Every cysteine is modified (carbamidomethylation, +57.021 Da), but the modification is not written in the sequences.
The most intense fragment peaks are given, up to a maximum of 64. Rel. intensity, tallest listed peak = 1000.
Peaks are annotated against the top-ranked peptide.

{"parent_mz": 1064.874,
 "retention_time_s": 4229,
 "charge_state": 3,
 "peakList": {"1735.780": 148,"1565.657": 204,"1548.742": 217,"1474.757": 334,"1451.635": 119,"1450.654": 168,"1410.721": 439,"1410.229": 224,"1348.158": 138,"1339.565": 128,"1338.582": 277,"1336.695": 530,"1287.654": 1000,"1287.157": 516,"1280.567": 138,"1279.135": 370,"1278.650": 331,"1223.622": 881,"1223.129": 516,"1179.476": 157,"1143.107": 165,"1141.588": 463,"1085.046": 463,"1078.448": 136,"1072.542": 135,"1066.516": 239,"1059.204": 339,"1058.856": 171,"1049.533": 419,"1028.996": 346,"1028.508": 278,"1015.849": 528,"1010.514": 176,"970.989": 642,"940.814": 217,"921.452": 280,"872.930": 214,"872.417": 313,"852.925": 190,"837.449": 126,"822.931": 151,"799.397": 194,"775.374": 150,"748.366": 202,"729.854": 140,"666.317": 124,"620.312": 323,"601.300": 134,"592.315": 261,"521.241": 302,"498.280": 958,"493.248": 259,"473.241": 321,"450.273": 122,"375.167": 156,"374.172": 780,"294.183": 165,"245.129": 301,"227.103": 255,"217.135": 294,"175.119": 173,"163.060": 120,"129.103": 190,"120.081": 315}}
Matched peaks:
120.081 → immonium F
175.119 → y1
217.135 → a2
227.103 → internal PE
245.129 → b2
374.172 → b3
473.241 → internal PEFV
493.248 → a4
498.280 → y4
521.241 → b4
592.315 → a5
601.300 → internal PEFVQ
620.312 → b5
748.366 → b6
799.397 → y6
822.931 → b13^2
852.925 → y14^2
921.452 → y15^2
970.989 → y16^2
1015.849 → y25^3
1028.508 → y17^2
1049.533 → y8
1058.856 → precursor-H2O^3
1059.204 → precursor-NH3^3
1072.542 → b18^2
1085.046 → y18^2
1141.588 → y19^2
1223.129 → y20^2
1223.622 → y20^2 M+1
1278.650 → y21-NH3^2
1287.157 → y21^2
1287.654 → y21^2 M+1
1336.695 → y22^2
1348.158 → b22^2
1410.229 → y23^2
1410.721 → y23^2 M+1
1474.757 → y24^2
1548.742 → y13
Assignment: FPEFVQYLLDVHRPVGMDIHWDHVSR (highly likely, 90%)
Modified residues: none; Explained intensity: 75%; Bonds covered: 17 of 25; Protein match: Carbohydrate sulfotransferase 8 (CHST8, Q9H2A9); Residues: 308-333; Taxon: Homo sapiens; Stretches of unproven order: P14-D18, I19-H20, W21-D22, H23-S25

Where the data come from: Organism: Homo sapiens. Proteins were subjected to digestion with trypsin. Fragmentation mode: HCD.